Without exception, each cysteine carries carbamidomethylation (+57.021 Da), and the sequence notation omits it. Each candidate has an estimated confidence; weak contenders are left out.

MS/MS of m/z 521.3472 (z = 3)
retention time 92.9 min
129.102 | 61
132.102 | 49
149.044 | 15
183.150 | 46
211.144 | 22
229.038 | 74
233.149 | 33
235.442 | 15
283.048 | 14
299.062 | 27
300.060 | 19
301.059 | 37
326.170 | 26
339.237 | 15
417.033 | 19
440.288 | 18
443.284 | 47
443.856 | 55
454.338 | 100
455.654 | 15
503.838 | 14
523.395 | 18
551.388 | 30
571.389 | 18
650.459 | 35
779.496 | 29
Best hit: KILVPVEVIKPITL
Estimated probability: 99%
Modified residues: none
Elemental formula: C76H136N16O18
Precursor error: -1.3 ppm
Matched intensity: 57%
Cleavages seen: 8 of 13
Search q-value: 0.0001
Observed mass: 1561.020 Da
Order not fixed by the main ion series: K1-V4, V8-I9, P11-I12
Marked peaks:
| m/z | ion |
|---|---|
| 132.102 | y1+ |
| 233.149 | y2+ |
| 443.284 | y4+ |
| 571.389 | y5+ |
| 454.338 | b4+ |
| 551.388 | b5+ |
| 650.459 | b6+ |
| 779.496 | b7+ |
| 523.395 | a5+ |
| 183.150 | internal PI-CO |
| 211.144 | internal PI |
| 326.170 | internal PVE |
| 339.237 | internal IKP |
| 440.288 | internal KPIT |

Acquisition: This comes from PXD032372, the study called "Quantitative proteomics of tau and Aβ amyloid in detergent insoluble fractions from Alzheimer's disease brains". Source species: Homo sapiens. For digestion, Lys-N was used. Fragment spectra were generated by HCD and measured on Orbitrap Eclipse.